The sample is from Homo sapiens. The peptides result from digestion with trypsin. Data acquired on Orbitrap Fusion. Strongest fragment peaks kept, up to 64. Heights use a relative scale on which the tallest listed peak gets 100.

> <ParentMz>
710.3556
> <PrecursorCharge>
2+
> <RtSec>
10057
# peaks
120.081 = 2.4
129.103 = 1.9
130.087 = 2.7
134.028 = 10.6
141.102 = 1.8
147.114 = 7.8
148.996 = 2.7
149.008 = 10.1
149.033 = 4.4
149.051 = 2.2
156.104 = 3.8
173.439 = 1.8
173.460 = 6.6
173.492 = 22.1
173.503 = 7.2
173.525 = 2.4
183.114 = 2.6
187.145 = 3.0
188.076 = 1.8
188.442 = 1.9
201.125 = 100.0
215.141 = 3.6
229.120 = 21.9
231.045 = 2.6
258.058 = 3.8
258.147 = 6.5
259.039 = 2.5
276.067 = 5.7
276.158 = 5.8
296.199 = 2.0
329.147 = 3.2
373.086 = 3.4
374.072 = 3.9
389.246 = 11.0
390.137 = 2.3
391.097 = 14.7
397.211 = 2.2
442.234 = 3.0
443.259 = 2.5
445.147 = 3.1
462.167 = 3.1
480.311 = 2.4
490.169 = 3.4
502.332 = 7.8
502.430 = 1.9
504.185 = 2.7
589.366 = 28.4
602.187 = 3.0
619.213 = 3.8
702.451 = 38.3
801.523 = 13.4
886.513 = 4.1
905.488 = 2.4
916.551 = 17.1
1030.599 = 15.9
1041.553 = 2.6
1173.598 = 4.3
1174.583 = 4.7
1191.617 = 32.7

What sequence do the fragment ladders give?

The precursor's neutral mass is 1418.697 Da, given m/z 710.3556 and charge 2+.

The y series goes from the C-terminus, and its starting value is water plus a proton (19.018):
y1 147.114: +128.096 = K
y2 276.158: +129.044 = E
y3 389.246: +113.088 = L/I
y4 502.332: +113.086 = L/I
y5 589.366: +87.034 = S
y6 702.451: +113.085 = L/I
y7 801.523: +99.072 = V
y8 916.551: +115.028 = D
y9 1030.599: +114.048 = N
y10 1191.617: +161.018 = C(+58.01)
The gap from the last y ion to the whole peptide (MH+) is 228.09, which corresponds to maybe M + P, or N + N; order not shown

From a start of one proton (1.007), the b ions read from the N-terminal end:
b2 229.120: +228.113 = maybe D + L/I, or E + V, or M + P; order not shown
b3 390.137: +161.017 = C(+58.01)
b4 504.185: +114.048 = N
b5 619.213: +115.028 = D

Reading, N- to C-terminus: <228.113>C[Carboxymethyl]NDVLSLLEK (unresolved stretches are given as masses). Read L as L or I.

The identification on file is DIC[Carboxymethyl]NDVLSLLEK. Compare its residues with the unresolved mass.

DI weighs 228.111, for the gap of 228.113.
The whole peptide comes to 1418.696 Da, against 1418.697 measured.

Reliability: almost certain
Peak labels: y1 (147.114), y2 (276.158), y3 (389.246), y4 (502.332), y5 (589.366), y6 (702.451), y7 (801.523), y8 (916.551), y9 (1030.599), y10 (1191.617), b2 (229.120), b3 (390.137), b4 (504.185), b5 (619.213), y1-H2O (129.103), y1-NH3 (130.087), y2-H2O (258.147), y10-H2O (1173.598), y10-NH3 (1174.583), b5-NH3 (602.187), a2 (201.125), C[Carboxymethyl]N internal (276.067), C[Carboxymethyl]ND internal (391.097), NDVL internal (442.234), SLLE internal (443.259), C[Carboxymethyl]NDV internal (490.169)